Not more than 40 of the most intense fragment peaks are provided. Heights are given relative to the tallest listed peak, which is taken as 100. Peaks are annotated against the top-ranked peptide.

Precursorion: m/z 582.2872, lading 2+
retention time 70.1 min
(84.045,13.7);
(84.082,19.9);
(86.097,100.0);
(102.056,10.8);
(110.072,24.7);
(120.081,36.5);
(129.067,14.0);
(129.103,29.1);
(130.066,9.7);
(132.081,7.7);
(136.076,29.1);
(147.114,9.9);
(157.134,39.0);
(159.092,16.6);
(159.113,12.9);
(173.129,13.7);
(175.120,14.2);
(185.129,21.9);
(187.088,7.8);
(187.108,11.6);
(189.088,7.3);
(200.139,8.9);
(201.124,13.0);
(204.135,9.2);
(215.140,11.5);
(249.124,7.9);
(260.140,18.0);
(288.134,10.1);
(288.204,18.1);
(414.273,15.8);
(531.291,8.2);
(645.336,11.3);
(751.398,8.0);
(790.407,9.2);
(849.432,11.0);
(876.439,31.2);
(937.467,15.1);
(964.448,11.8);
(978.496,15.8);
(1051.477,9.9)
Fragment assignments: 86.097 [imm(L/I)], 159.092 [imm(W)], 175.120 [y1+], 260.140 [a2+], 288.134 [b2+], 288.204 [y2+], 876.439 [y7+]
Proposed peptide: TWSNNIC(cam)IR, very low
Measured neutral mass: 1162.560 Da

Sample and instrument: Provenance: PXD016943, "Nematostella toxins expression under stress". Species of origin: Nematostella vectensis. Conditions of this sample: material: whole polyps (3 females pooled); strain: North Carolina population; treatment: control (20 °C, normal conditions). For digestion, trypsin was used. The peptide ions were fragmented by HCD; the mass spectrometer was Q Exactive.